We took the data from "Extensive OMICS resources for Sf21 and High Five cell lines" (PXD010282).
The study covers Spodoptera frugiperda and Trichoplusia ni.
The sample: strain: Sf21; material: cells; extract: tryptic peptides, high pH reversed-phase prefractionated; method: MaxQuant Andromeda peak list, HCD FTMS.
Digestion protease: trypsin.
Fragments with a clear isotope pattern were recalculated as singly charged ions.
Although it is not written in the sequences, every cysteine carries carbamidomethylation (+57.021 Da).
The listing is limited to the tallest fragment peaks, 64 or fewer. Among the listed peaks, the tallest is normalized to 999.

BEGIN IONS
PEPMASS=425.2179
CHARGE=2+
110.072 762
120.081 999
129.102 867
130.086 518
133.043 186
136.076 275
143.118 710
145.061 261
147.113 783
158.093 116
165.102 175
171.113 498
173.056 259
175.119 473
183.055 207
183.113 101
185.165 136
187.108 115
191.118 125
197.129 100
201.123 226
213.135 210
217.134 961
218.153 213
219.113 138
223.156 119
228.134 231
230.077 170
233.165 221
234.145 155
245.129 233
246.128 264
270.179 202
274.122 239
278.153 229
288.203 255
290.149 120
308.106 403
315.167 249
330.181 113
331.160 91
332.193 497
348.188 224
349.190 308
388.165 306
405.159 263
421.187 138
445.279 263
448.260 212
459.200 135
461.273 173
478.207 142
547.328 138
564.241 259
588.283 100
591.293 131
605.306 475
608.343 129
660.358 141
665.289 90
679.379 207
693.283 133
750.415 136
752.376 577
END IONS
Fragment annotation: 147.11 = y1 +K, 218.15 = y2 +A, 332.19 = y3 +N, 445.28 = y4 +L, 605.31 = y5 +C, 752.38 = y6 +F, 245.13 = b2 +PF, 405.16 = b3 +C, 129.10 = y1-H2O, 130.09 = y1-NH3, 201.12 = y2-NH3, 315.17 = y3-NH3, 588.28 = y5-NH3, 217.13 = a2, 388.17 = CLN internal, 459.20 = CLNA internal, 120.08 = F immonium, 133.04 = C(cam) immonium
Ranked matches:
  PFCLNAK [99%]
Modifications: only the fixed ones
Precursor error: -0.2 ppm
Explained intensity: 44%
Bond coverage: 6 of 6
Neutral mass: 848.421 Da
Order taken from the database: none